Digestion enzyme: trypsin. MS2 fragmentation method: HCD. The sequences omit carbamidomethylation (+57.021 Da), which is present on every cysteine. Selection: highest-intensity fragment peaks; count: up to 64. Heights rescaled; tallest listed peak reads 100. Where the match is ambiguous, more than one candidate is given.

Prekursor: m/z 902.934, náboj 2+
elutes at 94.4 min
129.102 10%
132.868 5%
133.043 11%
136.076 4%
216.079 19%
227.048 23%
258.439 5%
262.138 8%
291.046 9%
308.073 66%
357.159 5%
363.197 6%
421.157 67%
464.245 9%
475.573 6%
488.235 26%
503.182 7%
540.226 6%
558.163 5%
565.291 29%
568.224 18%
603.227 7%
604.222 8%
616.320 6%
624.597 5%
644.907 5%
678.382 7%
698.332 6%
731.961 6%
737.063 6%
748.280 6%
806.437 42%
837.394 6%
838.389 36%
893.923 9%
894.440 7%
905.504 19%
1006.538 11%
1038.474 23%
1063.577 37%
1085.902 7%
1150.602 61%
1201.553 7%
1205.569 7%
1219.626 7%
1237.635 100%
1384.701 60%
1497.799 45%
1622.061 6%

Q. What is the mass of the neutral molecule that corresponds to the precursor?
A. 1803.853 Da, which is the difference m/z − 1.00728 multiplied by 2.

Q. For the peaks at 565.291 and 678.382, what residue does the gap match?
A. The observed gap, 113.091, agrees with the residue mass of leucine or isoleucine (L/I), 113.084.

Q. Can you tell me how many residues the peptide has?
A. It contains 16 residues.

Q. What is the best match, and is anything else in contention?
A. CM[+15.9949]LFSSGTVQLTTTSR
Confidence in the match: very high, 99%

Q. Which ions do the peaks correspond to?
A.
- a1+, 133.043
- b2+, 308.073
- b3-CH4SO+, 357.159
- y3+, 363.197
- b3+, 421.157
- y4+, 464.245
- a4+, 540.226
- y5+, 565.291
- b4+, 568.224
- y6+, 678.382
- y7+, 806.437
- p-H2O++, 893.923
- y8+, 905.504
- y10+, 1063.577
- y11+, 1150.602
- y12-H2O+, 1219.626
- y12+, 1237.635
- y13+, 1384.701
- y14+, 1497.799

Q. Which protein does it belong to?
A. PHD finger protein 6 (PHF6, Q8IWS0), residues 242 to 257.

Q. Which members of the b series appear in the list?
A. b2, b3 and b4.

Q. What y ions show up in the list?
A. y3, y4, y5, y6, y7, y8, y10, y11, y12, y13 and y14.